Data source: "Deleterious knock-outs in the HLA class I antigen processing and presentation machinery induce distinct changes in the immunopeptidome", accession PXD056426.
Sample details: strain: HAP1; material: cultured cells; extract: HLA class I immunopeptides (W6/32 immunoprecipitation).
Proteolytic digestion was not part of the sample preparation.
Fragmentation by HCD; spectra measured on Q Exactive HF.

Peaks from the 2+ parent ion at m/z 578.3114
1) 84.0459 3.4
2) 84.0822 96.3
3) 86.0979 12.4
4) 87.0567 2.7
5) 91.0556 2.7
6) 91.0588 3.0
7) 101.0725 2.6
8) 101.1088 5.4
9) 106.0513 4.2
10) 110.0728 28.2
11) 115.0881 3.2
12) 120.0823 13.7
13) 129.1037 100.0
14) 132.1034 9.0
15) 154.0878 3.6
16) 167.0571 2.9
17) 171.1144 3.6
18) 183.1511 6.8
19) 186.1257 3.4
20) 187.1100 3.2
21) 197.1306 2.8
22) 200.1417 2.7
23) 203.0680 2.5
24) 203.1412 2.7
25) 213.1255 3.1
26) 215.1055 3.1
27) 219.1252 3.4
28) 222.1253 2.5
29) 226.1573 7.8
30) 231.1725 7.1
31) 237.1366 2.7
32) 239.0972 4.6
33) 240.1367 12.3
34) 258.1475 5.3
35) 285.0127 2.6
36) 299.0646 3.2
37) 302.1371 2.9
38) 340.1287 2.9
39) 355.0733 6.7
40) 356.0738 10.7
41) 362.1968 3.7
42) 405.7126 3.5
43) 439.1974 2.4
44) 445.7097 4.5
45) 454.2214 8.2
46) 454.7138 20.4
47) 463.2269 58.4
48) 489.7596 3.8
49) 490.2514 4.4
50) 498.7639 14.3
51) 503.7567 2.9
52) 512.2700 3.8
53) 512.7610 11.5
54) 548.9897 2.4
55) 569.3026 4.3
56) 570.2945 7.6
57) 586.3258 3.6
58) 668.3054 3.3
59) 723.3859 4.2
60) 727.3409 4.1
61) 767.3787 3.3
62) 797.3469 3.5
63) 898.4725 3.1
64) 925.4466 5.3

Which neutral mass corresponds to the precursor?
1154.608 Da, where the mass equals 2 times (m/z − 1.00728).

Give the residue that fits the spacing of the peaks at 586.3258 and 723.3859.
Gap: 137.0601 | Match: histidine (H) | Residue mass: 137.0589

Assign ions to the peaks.
84.0822 is imm. K-NH3; 463.2269 is b8++; 110.0728 is imm. H; 454.7138 is b8-NH3++; 86.0979 is imm. L/I; 240.1367 is b2-H2O; 512.7610 is b9++; 132.1034 is y1; 454.2214 is b8-H2O++; 570.2945 is y5; 231.1725 is y2; 101.1088 is a1; 258.1475 is b2; 925.4466 is b8; 569.3026 is precursor-H2O++; 723.3859 is b6; 362.1968 is b6++; 586.3258 is b5; 405.7126 is b7++; 84.0459 is imm. E-H2O; 898.4725 is y8; 340.1287 is internal-HSD; 503.7567 is b9-H2O++; 302.1371 is internal-SDV; 101.0725 is imm. Q; 439.1974 is internal-HSDV

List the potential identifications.
KETVQHSDVL
Posterior probability: 99%

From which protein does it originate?
Pyrroline-5-carboxylate reductase 1, mitochondrial (PYCR1, P32322), residues 57 to 66.

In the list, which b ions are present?
b2, b5, b6, b7, b8 and b9.